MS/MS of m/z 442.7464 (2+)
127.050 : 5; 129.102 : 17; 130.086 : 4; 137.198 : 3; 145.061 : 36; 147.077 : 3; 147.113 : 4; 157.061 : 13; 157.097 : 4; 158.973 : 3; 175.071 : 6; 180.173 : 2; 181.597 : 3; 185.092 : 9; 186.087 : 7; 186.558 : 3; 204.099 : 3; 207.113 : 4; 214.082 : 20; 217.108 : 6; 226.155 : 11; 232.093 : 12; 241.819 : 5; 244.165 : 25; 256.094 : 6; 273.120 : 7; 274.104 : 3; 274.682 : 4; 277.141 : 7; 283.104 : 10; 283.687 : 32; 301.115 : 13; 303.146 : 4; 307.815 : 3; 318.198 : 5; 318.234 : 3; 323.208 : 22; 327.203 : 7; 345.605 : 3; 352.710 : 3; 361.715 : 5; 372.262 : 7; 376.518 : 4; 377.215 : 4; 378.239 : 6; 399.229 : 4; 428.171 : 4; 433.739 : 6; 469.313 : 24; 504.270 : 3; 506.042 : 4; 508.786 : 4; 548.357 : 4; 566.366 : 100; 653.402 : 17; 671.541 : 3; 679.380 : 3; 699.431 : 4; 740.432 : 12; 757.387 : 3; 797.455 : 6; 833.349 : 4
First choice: SGSSPPKPK
Estimated probability: 99%
Molecular formula: C38H65N11O13 | Precursor error: +2.2 ppm | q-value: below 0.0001 | Protein's organism: Trichoplusia ni | Observed mass: 883.478 Da | Residues whose order the peaks leave open: none
Peak identities:
127.050: b(2)-H2O
129.102: y(1)-H2O
130.086: y(1)-NH3
145.061: b(2)
147.077: int SS-CO
147.113: y(1)
157.061: int SS-H2O
157.097: int SP-CO
175.071: int SS
185.092: int SP
204.099: a(3)
214.082: b(3)-H2O
226.155: y(2)-H2O
232.093: b(3)
244.165: y(2)
283.687: y(5)++
301.115: b(4)-H2O
318.198: y(6)-H2O++
323.208: int PPK
327.203: y(6)++
361.715: y(7)-H2O++
372.262: y(3)
399.229: y(8)++
433.739: prec-H2O++
469.313: y(4)
566.366: y(5)
653.402: y(6)
740.432: y(7)
797.455: y(8)

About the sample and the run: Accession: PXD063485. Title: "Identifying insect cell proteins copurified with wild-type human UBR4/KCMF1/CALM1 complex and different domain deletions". The sample is from Trichoplusia ni. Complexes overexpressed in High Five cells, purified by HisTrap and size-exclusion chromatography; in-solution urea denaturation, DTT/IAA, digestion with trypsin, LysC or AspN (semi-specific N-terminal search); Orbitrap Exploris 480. The sample: strain: High Five cells; material: purified recombinant human UBR4/KCMF1/CALM1 complex with copurified insect proteins; extract: HisTrap affinity and size-exclusion purification. Enzyme: trypsin. Fragmentation by HCD; spectra measured on Orbitrap Exploris 480.